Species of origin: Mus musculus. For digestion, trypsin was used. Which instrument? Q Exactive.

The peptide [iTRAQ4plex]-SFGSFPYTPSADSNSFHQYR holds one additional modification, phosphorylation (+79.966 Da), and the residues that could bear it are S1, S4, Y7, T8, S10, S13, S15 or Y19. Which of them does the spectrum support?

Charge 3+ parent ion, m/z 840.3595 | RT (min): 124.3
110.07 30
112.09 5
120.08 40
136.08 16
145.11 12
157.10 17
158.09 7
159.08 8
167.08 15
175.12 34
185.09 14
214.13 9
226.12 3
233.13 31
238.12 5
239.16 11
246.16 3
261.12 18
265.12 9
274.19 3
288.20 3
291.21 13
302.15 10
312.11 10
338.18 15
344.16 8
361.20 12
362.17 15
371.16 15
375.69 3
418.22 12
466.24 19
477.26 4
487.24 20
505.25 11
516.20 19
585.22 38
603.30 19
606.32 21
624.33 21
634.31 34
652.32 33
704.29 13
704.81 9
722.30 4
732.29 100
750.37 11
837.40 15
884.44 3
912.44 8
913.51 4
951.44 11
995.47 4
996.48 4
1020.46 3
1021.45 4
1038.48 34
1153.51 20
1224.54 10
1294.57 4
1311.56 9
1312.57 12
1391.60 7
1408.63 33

The site is S1, that is, [iTRAQ4plex]-S[Phospho]FGSFPYTPSADSNSFHQYR. ion(s): b1 at 312.11 and b3 at 516.20 | fits: S1 | does not fit: S4. The assignment to S1 agrees with b1 at 312.11 and b3 at 516.20, while the assignment to Y7 does not. The site that agrees with b1 at 312.11 and b3 at 516.20 is S1 and not T8.

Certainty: 0.90
Identified fragments:
ion	m/z
y1	175.12
y2	338.18
y3	466.24
y4	603.30
y4++	302.15
y5	750.37
y5++	375.69
y6	837.40
y7	951.44
y8	1038.48
y9	1153.51
y10	1224.54
y11	1311.56
y12	1408.63
y12++	704.81
b1	312.11
b3	516.20
y1-NH3	158.09
y8-H2O	1020.46
y8-NH3	1021.45
y12-NH3	1391.60
b2-H3PO4	361.20
b3-H3PO4	418.22
b4-H3PO4	505.25
b4-H2O	585.22
b5-H3PO4	652.32
b5-H2O	732.29
b7-H3PO4	912.44
PS-CO internal	157.10
SA internal	159.08
PS-H2O internal	167.08
PS internal	185.09
PY-CO internal	233.13
PY internal	261.12
YT internal	265.12
PYT-H2O internal	344.16
PYT internal	362.17
PSAD internal	371.16
imm(H)	110.07
imm(R-NH3)	112.09
imm(F)	120.08
imm(Y)	136.08
intact tag	145.11
y11 iso1	1312.57